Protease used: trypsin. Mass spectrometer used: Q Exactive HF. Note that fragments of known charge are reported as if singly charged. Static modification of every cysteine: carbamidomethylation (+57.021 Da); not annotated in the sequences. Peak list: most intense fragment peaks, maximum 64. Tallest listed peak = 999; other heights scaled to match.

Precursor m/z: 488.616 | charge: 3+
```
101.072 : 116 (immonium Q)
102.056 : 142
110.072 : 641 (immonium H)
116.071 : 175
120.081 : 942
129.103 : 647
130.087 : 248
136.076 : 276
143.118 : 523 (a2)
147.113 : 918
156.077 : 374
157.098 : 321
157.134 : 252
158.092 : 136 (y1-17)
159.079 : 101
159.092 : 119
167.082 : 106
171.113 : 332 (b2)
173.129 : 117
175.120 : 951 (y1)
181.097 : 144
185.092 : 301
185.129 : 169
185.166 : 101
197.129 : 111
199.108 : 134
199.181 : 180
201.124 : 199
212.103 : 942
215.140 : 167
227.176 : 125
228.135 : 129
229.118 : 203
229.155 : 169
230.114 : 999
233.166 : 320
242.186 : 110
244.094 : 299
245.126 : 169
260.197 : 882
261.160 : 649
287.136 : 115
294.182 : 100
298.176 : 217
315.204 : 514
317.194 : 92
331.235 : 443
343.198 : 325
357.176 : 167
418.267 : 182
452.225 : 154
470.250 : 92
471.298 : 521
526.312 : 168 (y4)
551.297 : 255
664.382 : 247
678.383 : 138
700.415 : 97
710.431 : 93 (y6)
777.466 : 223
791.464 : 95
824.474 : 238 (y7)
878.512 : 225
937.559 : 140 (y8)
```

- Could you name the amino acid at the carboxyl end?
  Arginine (R)

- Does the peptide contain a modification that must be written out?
  No modification to report.

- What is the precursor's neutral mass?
  1462.826 Da, obtained as 3 × (m/z − 1.00728).

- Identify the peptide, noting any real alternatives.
  AVDQLLNAIHLTR - very strong

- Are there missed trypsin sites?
  No site was missed.

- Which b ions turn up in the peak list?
  b2.

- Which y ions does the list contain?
  y1, y4, y6, y7 and y8.

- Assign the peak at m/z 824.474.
  The annotation at m/z 824.474 is y7, which stands for the last 7 residues (NAIHLTR), charge 1+.